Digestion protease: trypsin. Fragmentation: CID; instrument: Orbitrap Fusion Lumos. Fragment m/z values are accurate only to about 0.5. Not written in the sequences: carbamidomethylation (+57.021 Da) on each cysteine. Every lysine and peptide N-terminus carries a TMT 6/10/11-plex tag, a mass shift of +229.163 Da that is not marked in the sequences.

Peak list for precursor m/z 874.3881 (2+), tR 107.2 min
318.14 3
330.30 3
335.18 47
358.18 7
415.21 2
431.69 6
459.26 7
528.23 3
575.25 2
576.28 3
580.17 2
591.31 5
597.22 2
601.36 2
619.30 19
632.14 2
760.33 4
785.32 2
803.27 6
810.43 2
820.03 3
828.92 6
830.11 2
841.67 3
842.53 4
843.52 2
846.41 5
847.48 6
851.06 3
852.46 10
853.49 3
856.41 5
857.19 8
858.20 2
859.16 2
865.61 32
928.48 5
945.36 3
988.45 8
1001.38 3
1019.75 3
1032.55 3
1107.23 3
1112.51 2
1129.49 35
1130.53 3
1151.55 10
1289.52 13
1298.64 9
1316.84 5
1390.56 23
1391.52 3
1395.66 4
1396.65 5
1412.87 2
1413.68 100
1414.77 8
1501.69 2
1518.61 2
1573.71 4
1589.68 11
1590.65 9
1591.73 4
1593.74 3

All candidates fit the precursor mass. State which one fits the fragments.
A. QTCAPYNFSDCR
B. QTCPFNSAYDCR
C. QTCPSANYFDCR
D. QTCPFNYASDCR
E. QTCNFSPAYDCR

C, sequence QTCPSANYFDCR. In terms of matched b and y ions, the counts are 10 for A, 11 for B, 17 for C, 11 for D and 10 for E.

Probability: 0.99
What each peak is: 318.14 y2-NH3, 330.30 a1, 335.18 y2, 358.18 b1, 459.26 b2, 580.17 y4-NH3, 591.31 a3, 597.22 y4, 601.36 b3-H2O, 619.30 b3, 760.33 y5, 785.32 b5-H2O, 803.27 b5, 846.41 a6, 865.61 prec-H2O²⁺, 945.36 y7, 988.45 b7, 1032.55 y8, 1112.51 y9-NH3, 1129.49 y9, 1130.53 y9 iso1, 1151.55 b8, 1289.52 y10, 1298.64 b9, 1390.56 y11, 1391.52 y11 iso1, 1395.66 b10-H2O, 1396.65 b10-NH3, 1413.68 b10, 1414.77 b10 iso1, 1573.71 b11